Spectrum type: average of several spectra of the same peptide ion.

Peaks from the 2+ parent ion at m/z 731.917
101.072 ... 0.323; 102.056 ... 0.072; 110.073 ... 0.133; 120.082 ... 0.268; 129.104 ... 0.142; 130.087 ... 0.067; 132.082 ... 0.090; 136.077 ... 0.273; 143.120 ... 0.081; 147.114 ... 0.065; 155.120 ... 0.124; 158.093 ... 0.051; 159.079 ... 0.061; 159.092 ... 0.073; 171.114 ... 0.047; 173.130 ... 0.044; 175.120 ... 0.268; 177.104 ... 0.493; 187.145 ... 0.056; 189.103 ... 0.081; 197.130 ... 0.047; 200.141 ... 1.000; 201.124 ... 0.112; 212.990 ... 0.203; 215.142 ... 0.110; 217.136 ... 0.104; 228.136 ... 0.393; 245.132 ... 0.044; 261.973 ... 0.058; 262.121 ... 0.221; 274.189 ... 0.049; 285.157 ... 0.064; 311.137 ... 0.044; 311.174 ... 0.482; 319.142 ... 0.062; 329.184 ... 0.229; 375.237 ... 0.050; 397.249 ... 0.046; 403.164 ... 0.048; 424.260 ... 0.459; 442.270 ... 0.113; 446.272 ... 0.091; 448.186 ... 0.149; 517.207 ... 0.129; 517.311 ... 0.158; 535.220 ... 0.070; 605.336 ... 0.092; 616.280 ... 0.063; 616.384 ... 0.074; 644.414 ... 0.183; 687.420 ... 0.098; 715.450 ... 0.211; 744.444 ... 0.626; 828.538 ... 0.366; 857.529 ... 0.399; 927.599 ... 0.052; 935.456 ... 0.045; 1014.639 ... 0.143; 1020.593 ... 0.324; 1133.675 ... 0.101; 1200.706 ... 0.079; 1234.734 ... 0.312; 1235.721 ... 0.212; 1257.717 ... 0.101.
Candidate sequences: {"[Carboxymethyl]-AVTLYLGAVAATVR": "near certain, 99%"}
Mods: carboxymethylation on the N-terminus | Elemental formula: C66H111N17O20 | Monoisotopic mass: 1461.8191 Da | Intensity explained: 34% | From protein: Small ribosomal subunit protein uS2 (rpsB, P0A7V0) | Organism: Escherichia coli
Fragment ions:
| m/z | ion |
|---|---|
| 102.056 | a1+ |
| 136.077 | imm(Y) |
| 158.093 | y1-NH3+ |
| 175.120 | y1+ |
| 201.124 | a2+ |
| 228.136 | int(GAV) |
| 274.189 | y2+ |
| 375.237 | y3+ |
| 446.272 | y4+ |
| 517.311 | y5+ |
| 616.384 | y6+ |
| 687.420 | y7+ |
| 744.444 | y8+ |
| 857.529 | y9+ |
| 1020.593 | y10+ |
| 1133.675 | y11+ |
| 1234.734 | y12+ |
| 1235.721 | y12+ isotope |

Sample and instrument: The sample material stems from Escherichia coli. Acquired with HCD fragmentation.